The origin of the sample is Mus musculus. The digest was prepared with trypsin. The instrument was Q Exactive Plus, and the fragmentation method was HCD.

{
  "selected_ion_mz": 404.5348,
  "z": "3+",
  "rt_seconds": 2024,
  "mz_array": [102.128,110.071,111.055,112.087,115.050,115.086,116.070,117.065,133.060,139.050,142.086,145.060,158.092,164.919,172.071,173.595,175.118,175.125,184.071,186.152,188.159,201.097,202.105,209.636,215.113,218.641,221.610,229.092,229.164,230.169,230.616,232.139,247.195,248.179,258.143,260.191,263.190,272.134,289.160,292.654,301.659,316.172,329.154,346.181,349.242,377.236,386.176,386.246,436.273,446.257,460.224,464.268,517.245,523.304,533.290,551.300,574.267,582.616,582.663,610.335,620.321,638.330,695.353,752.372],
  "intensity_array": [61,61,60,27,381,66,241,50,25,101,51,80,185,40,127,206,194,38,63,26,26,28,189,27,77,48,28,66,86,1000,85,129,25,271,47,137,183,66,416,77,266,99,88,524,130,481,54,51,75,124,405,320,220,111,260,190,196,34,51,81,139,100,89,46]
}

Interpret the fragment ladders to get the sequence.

For the precursor at m/z 404.5348 in charge state 3+, the neutral mass is 1210.583 Da.

In the y series, reading runs from the C-terminus and begins at water plus a proton (19.018):
y1 175.118: +156.100 = R
y2 232.139: +57.021 = G
y3 289.160: +57.021 = G
y4 346.181: +57.021 = G
y 460.224: +114.043 = a mass that would fit N, or G + G
y 517.245: +57.021 = G
y 574.267: +57.022 = G
Between the last y ion and the whole peptide (MH+): 637.32 = a gap of unknown composition

The b-ion series, read from the N-terminus, with a start of 1.007 (one proton):
b1 377.236: +376.229 = F with the terminal +229.16
b2 464.268: +87.032 = S
b3 551.300: +87.032 = S
b4 638.330: +87.030 = S
b5 695.353: +57.023 = G
b6 752.372: +57.019 = G

Putting the steps together: [TMT6plex]-FSSSGG(114.043 Da)GGGR. This is not a full sequence.

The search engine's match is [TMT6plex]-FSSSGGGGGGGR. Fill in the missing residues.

114.043 Da is GG, whose residues add up to 114.043.
Peptide mass: 1210.589 Da (calculated).

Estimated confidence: secure
Fragment assignments: 175.118 y1, 232.139 y2, 289.160 y3, 346.181 y4, 173.595 y4(2+), 202.105 y5(2+), 460.224 y6, 230.616 y6(2+), 517.245 y7, 574.267 y8, 377.236 b1, 464.268 b2, 551.300 b3, 638.330 b4, 695.353 b5, 752.372 b6, 158.092 y1-NH3, 215.113 y2-NH3, 272.134 y3-NH3, 329.154 y4-NH3, 386.176 y5-NH3, 446.257 b2-H2O, 533.290 b3-H2O, 620.321 b4-H2O, 349.242 a1, 436.273 a2, 523.304 a3, 610.335 a4, 115.050 GG internal, 117.065 SG-CO internal, 145.060 SG internal, 172.071 GGG internal, 229.092 GGGG internal, 112.087 imm(R-NH3), 230.169 whole tag